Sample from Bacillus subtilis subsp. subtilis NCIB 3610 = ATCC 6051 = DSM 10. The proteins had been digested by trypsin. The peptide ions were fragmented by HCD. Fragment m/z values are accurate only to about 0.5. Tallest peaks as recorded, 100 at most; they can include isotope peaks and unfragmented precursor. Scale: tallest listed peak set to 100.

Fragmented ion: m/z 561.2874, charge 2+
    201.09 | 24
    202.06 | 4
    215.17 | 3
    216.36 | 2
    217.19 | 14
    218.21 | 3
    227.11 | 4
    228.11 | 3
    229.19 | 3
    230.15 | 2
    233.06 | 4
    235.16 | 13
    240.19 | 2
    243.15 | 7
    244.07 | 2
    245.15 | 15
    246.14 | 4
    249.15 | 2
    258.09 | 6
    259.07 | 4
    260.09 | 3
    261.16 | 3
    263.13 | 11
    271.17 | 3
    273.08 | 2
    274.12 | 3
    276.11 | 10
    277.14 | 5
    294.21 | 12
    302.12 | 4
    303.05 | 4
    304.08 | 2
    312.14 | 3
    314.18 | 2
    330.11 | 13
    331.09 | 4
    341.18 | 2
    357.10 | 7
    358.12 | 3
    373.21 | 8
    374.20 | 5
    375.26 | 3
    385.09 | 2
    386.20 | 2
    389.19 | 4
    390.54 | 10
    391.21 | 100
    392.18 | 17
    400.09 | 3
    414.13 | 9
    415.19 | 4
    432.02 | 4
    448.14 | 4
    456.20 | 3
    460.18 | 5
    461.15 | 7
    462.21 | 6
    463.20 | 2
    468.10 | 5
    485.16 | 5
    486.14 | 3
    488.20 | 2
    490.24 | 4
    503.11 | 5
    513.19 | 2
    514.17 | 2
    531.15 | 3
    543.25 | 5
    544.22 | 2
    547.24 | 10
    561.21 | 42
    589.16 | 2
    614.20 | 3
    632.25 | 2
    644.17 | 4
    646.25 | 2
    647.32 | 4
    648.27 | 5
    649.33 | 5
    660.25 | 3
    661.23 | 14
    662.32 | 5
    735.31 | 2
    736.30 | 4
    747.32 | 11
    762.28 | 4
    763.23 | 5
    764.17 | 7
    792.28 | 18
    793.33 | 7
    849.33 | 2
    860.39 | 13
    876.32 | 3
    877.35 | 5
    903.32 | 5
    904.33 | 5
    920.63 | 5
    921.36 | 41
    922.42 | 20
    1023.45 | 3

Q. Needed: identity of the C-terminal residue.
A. K = lysine.

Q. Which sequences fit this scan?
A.
1. SIEMNGVPFK: very high

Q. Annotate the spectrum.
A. y(3) at 391.21, y(8) at 921.36, b(2) at 201.09, y(8) iso1 at 922.42, y(7) at 792.28, y(3) iso1 at 392.18, y(6) at 661.23, b(3) at 330.11, y(2) at 294.21, y(2)-H2O at 276.11, y(5) at 547.24, y(3)-H2O at 373.21, b(4) at 461.15, y(7) iso1 at 793.33, y(6) iso1 at 662.32, y(4) at 490.24, a(3) at 302.12, b(3)-H2O at 312.14, b(6)-H2O at 614.20, b(6) at 632.25

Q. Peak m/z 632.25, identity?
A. For m/z 632.25, the assignment is b(6): the first 6 residues (SIEMNG), charge 1+.

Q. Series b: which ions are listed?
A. b2, b3, b4 and b6.

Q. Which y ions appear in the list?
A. y2, y3, y4, y5, y6, y7 and y8.

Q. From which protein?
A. Uncharacterized ABC transporter permease YvrN (yvrN, P46324), residues 177 to 186.